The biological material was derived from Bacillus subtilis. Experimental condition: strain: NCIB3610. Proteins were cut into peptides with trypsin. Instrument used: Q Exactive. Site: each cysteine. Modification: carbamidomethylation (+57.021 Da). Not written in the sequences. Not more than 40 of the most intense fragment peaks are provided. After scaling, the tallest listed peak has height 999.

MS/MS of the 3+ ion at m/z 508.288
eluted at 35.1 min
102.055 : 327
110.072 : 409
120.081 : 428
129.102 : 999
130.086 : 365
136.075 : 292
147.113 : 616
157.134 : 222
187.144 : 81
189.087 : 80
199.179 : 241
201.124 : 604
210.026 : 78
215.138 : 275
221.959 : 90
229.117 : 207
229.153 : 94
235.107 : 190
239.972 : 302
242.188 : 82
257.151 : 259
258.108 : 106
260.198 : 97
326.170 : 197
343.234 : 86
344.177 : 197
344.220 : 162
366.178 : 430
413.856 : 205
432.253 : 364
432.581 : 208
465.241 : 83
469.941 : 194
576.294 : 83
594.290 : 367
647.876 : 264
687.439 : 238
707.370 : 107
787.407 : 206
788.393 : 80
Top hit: DLHVEIEGKEILK (0.99)
Calculated mass: 1521.8403 Da | Intensity explained: 60% | Precursor neutral mass: 1521.842 Da
What each peak is:
102.055	immonium E
110.072	immonium H
129.102	y1-H2O
130.086	y1-NH3
147.113	y1
187.144	y3(2+)
201.124	a2
229.117	b2
242.188	y2-H2O
260.198	y2
344.220	y6(2+)
366.178	b3
432.253	y11(3+)
465.241	b4
469.941	y12(3+)
594.290	b5
647.876	y11(2+)
687.439	y6
707.370	b6